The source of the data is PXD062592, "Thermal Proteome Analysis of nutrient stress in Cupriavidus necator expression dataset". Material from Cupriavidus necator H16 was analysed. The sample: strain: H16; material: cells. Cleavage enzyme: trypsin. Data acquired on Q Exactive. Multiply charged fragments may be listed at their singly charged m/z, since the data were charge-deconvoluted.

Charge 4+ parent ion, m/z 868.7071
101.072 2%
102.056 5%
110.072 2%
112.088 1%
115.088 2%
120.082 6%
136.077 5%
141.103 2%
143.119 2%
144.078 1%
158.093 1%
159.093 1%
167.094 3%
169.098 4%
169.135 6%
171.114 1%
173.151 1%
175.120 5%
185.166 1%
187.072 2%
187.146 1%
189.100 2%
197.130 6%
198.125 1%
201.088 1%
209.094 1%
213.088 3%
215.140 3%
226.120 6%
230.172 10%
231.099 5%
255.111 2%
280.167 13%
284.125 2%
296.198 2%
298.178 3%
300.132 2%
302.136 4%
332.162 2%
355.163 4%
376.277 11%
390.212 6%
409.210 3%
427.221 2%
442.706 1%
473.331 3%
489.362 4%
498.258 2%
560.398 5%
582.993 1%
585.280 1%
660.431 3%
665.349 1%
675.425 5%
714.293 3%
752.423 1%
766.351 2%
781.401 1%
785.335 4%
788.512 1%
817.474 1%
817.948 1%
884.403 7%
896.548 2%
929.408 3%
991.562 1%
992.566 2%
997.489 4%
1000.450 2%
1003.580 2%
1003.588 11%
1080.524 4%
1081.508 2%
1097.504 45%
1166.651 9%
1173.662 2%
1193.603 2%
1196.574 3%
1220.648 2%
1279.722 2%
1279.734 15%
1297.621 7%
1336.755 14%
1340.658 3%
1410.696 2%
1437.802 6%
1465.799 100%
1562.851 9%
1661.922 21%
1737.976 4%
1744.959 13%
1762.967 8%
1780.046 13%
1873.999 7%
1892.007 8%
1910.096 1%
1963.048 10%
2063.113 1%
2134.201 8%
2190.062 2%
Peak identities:
* 175.12 = y1
* 390.21 = y3
* 766.35 = y6
* 929.41 = y7
* 1000.45 = y8
* 1097.50 = y9
* 1196.57 = y10
* 1297.62 = y11
* 1410.70 = y12
* 1003.58 = b5
* 1166.65 = b6
* 1279.73 = b7
* 1336.76 = b8
* 1465.80 = b9
* 1562.85 = b10
* 1661.92 = b11
* 1762.97 = b12
* 1892.01 = b13
* 1963.05 = b14
* 158.09 = y1-NH3
* 1744.96 = b12-H2O
* 1874.00 = b13-H2O
* 1437.80 = a9
* 141.10 = int(PA-CO)
* 143.12 = int(LG-CO)
* 169.10 = int(PA)
* 169.14 = int(PV-CO)
* 171.11 = int(LG)
* 187.07 = int(GE)
* 187.15 = int(IT-CO)
* 197.13 = int(PV)
* 201.09 = int(AE)
* 213.09 = int(TE-H2O)
* 215.14 = int(IT)
* 231.10 = int(TE)
* 280.17 = int(PVT-H2O)
* 284.13 = int(GEP)
* 298.18 = int(PVT)
* 302.14 = int(TAE)
* 332.16 = int(PAY)
* 427.22 = int(EPVT)
* 498.26 = int(PVTEA)
* 101.07 = Imm-Q
* 102.06 = Imm-E
* 112.09 = Imm-R-NH3
* 120.08 = Imm-F
* 136.08 = Imm-Y
* 230.17 = tag ion
Sequence: [+229.1629]-K[+229.1629]TAEDYLGEPVTEAVITVPAYFNDSQR (almost certain, 99%)
Share of listed intensity explained: 71%
Residues the ladder does not order: K1-D5, F22-D24, S25-Q26